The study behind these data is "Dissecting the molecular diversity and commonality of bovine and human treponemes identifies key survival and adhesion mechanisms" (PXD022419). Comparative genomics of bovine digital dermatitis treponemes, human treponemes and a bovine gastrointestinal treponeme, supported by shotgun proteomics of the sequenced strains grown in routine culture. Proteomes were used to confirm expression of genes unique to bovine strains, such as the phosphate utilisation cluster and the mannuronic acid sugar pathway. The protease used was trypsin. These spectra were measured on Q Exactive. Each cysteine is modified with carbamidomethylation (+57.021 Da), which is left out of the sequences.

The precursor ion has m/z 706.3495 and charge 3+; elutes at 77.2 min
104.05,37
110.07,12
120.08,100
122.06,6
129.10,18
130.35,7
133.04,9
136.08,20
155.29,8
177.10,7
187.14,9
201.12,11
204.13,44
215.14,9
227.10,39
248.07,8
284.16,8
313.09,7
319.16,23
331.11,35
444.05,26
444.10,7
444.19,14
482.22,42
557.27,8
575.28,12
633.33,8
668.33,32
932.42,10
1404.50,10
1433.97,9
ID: CSTIIPEMVGFTISVYN[Deamidated]GK (90%)
Calculated monoisotopic mass: 2116.0221 Da
Cleavages seen: 7 of 18
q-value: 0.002
Neutral mass: 2116.027 Da
Peak identities: [(104.05, "imm. M"), (120.08, "imm. F"), (129.10, "y1-H2O"), (133.04, "a1"), (136.08, "imm. Y"), (187.14, "TI-CO internal"), (201.12, "IS internal"), (204.13, "y2"), (215.14, "TI internal"), (227.10, "PE internal"), (248.07, "b2"), (319.16, "y3"), (331.11, "b3-H2O"), (444.19, "b4-H2O"), (482.22, "y4"), (557.27, "b5-H2O"), (575.28, "b5"), (668.33, "y6"), (932.42, "b8")]